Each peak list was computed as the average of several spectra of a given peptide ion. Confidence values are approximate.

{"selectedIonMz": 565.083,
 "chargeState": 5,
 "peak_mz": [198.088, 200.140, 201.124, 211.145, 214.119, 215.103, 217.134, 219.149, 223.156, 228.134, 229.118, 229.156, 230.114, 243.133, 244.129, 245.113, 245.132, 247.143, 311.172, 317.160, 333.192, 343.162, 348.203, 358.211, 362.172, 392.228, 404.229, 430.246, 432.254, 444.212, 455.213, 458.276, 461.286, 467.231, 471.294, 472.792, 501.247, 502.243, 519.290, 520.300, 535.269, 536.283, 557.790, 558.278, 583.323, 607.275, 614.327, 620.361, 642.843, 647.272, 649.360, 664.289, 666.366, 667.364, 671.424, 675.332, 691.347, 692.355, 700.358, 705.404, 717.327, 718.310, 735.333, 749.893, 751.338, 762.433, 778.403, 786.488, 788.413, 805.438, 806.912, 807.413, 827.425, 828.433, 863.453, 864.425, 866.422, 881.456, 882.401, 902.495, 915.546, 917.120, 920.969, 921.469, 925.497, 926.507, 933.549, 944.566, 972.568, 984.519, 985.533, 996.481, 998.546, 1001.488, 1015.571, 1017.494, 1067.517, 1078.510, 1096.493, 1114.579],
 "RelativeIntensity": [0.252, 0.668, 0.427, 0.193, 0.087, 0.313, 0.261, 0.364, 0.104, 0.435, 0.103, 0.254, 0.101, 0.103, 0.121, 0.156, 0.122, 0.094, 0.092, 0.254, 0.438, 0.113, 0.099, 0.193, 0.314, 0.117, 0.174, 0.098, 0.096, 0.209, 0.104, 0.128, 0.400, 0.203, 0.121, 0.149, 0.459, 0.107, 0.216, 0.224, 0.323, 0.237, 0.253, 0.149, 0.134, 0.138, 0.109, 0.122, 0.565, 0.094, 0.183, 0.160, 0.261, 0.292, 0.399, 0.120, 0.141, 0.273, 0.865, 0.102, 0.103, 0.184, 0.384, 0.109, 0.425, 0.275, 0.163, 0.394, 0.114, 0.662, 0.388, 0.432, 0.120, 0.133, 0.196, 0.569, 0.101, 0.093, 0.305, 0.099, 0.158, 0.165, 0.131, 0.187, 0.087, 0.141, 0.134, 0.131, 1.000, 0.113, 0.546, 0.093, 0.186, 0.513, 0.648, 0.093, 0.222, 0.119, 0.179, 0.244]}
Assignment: NLTDYGAFVDLGGVDGLLHITDMAWK, 0.99
Modifications: none
Formula: C128H193N31O39S
Calculated mass: 2820.3793 Da
Share of listed intensity explained: 49%
Order not fixed by the main ion series: N1-L2, T3-D4, T21-D22, W25-K26
Annotated peaks:
200.14 a2
201.12 internal DL-CO
214.12 internal GGV
215.10 internal VD
219.15 internal FV-CO
228.13 b2
229.12 internal DL
247.14 internal FV
311.17 b3-H2O
333.19 y2
343.16 internal DLGG
362.17 internal FVD
404.23 y3
444.21 b4
467.23 internal HITD
501.25 y8^2
535.27 y4
557.79 y9^2
607.28 b5
614.33 y10^2
642.84 y11^2
647.27 b6-NH3
664.29 b6
691.35 y12-H2O^2
700.36 y12^2
717.33 b7-H2O
718.31 b7-NH3
735.33 b7
749.89 y13^2
751.34 y6
778.40 y14^2
806.91 y15^2
807.41 y15^2 M+1
863.45 y16^2
864.43 y7
882.40 b8
920.97 y17^2
921.47 y17^2 M+1
1001.49 y8
1096.49 b10
1114.58 y9

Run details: The sample derives from Escherichia coli. Which fragmentation method? HCD.